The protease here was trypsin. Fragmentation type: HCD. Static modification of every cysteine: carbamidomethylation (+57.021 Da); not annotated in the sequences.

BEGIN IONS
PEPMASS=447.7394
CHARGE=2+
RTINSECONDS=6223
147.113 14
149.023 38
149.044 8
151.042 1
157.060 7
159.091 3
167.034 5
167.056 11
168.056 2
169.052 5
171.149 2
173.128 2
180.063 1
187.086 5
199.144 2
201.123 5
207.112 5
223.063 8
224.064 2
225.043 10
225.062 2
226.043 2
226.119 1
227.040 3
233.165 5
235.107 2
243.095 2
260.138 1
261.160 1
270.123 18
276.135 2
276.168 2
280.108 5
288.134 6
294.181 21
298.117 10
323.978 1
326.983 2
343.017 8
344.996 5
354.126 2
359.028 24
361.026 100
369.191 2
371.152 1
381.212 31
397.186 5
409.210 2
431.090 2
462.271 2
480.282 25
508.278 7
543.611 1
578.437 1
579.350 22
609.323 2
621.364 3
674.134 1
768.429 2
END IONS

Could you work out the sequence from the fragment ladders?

A neutral mass of 893.464 Da follows from the precursor at m/z 447.7394 with charge 2+.

y series | from C-terminus | start H2O + H+ (19.018):
y1 147.113: +128.095 = K
y2 294.181: +147.068 = F
y3 381.212: +87.031 = S
y4 480.282: +99.070 = V
y5 579.350: +99.068 = V
Going from the last y ion to the whole peptide (MH+): 315.12 = possibly E + W (order not shown)

These singly charged ions give only part of the sequence: [gap 315.12]VVSFK.

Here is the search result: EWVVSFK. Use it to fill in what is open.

EW accounts for the 315.12 gap (calc. 315.122).
Whole peptide: calculated 893.465 Da, measured 893.464.

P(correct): 99%
Matched peaks: 147.113 [y1], 294.181 [y2], 381.212 [y3], 480.282 [y4], 579.350 [y5], 276.168 [y2-18], 462.271 [y4-18], 298.117 [b2-18], 397.186 [b3-18], 288.134 [a2], 159.091 [W immonium]